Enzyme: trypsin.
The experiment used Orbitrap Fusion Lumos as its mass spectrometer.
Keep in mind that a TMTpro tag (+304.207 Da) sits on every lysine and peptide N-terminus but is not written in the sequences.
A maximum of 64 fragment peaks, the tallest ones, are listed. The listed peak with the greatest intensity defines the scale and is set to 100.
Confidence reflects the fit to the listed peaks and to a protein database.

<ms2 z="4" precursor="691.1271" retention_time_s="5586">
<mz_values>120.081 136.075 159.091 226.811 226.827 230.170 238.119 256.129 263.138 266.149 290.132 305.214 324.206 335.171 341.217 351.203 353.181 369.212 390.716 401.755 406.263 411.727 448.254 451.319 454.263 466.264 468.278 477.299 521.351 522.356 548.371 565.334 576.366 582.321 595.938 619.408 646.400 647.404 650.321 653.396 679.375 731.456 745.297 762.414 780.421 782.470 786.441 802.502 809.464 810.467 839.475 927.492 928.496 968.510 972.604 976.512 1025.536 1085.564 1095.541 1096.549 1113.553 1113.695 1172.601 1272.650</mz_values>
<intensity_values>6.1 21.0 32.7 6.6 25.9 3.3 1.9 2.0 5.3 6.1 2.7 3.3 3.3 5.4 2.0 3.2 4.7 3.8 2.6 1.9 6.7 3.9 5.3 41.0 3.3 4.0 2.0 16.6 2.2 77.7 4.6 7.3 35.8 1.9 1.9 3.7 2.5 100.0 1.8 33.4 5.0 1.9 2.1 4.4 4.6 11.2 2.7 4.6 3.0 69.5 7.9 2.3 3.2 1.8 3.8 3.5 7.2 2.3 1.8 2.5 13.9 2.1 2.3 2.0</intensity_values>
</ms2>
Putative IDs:
1. TAVAYPPASLVNTFGEWMAK: 0.99
Modified residues: only the fixed ones | Molecular formula: C116[13C]14H199N25[15N]4O34S | Theoretical neutral mass: 2760.4806 Da | Error: -0.5 ppm | Intensity explained: 79% | Cleavages seen: 12 of 19 | Measured neutral mass: 2760.479 Da
Annotation: 451.319 -> y1 | 522.356 -> y2 | 653.396 -> y3 | 839.475 -> y4 | 968.510 -> y5 | 1025.536 -> y6 | 1172.601 -> y7 | 976.512 -> y15 2+ | 406.263 -> b1 | 477.299 -> b2 | 576.366 -> b3 | 647.404 -> b4 | 810.467 -> b5 | 411.727 -> y4-NH3 2+ | 548.371 -> a3 | 619.408 -> a4 | 782.470 -> a5 | 238.119 -> int. PAS-H2O | 256.129 -> int. PAS | 266.149 -> int. PPA | 353.181 -> int. PPAS | 369.212 -> int. PASL | 466.264 -> int. PPASL | 468.278 -> int. PASLV | 565.334 -> int. PPASLV | 582.321 -> int. PASLVN | 120.081 -> Imm-F | 136.075 -> Imm-Y | 159.091 -> Imm-W | 305.214 -> intact tag